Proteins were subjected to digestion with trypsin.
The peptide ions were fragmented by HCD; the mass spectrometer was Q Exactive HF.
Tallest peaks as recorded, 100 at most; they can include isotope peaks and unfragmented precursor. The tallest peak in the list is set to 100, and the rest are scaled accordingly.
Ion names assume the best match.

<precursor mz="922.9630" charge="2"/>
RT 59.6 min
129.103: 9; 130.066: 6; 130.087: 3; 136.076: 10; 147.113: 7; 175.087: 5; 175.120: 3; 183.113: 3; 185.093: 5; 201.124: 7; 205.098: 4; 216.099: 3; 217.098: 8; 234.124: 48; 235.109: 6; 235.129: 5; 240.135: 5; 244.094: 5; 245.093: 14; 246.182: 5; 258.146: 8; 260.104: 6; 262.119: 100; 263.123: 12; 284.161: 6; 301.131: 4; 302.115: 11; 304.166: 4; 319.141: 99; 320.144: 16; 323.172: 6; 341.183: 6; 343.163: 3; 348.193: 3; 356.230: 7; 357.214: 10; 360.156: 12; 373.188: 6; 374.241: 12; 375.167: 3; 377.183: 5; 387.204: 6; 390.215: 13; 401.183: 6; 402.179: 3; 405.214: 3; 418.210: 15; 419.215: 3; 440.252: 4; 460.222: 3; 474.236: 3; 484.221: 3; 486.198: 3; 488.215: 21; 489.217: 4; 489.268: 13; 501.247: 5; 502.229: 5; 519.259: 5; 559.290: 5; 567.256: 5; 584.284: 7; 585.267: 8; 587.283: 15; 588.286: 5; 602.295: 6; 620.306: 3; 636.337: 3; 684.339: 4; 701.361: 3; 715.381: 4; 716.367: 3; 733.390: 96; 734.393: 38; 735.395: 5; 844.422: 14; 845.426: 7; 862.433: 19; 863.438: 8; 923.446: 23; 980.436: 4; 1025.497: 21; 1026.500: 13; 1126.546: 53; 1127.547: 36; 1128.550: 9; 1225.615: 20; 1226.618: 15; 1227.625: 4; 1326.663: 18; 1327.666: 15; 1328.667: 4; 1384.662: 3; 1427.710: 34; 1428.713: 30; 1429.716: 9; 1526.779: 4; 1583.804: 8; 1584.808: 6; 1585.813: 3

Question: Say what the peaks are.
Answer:
  129.103 y1-H2O
  130.087 y1-NH3
  136.076 imm. Y
  147.113 y1
  183.113 internal VT-H2O
  201.124 internal VT
  205.098 internal FG
  216.099 internal DQ-CO
  234.124 a2
  235.129 a2 M+1
  240.135 internal GVT-H2O
  244.094 internal DQ
  245.093 b2-NH3
  246.182 y2
  258.146 internal GVT
  262.119 b2
  263.123 b2 M+1
  301.131 b3-H2O
  302.115 b3-NH3
  304.166 internal FGV
  319.141 b3
  320.144 b3 M+1
  343.163 internal DQV
  356.230 y3-H2O
  357.214 y3-NH3
  360.156 internal PFD
  374.241 y3
  390.215 a4
  401.183 b4-NH3
  405.214 internal FGVT
  418.210 b4
  419.215 b4 M+1
  488.215 internal PFDQ
  489.217 internal PFDQ M+1
  489.268 y4
  501.247 b5-H2O
  502.229 b5-NH3
  519.259 b5
  587.283 internal PFDQV
  588.286 internal PFDQV M+1
  602.295 b6-H2O
  620.306 b6
  636.337 y5
  701.361 b7-H2O
  715.381 y6-H2O
  716.367 y6-NH3
  733.390 y6
  734.393 y6 M+1
  735.395 y6 M+2
  844.422 y7-H2O
  845.426 y7-H2O M+1
  862.433 y7
  863.438 y7 M+1
  1025.497 y8
  1026.500 y8 M+1
  1126.546 y9
  1127.547 y9 M+1
  1128.550 y9 M+2
  1225.615 y10
  1226.618 y10 M+1
  1227.625 y10 M+2
  1326.663 y11
  1327.666 y11 M+1
  1328.667 y11 M+2
  1427.710 y12
  1428.713 y12 M+1
  1429.716 y12 M+2
  1526.779 y13
  1583.804 y14
  1584.808 y14 M+1
  1585.813 y14 M+2

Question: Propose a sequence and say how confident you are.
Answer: NFGVTTVTYQ(+0.98)PFDQVK, 99%

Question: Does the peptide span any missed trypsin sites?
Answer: The peptide contains none.

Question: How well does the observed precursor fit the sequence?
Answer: m/z calculated: 922.9569. Resulting error: +6.6 ppm.

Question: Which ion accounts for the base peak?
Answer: The ion at m/z 262.119 is b2, corresponding to the first 2 residues (NF), charge 1+.

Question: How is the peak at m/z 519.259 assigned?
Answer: m/z 519.259: b5, the first 5 residues (NFGVT), charge 1+.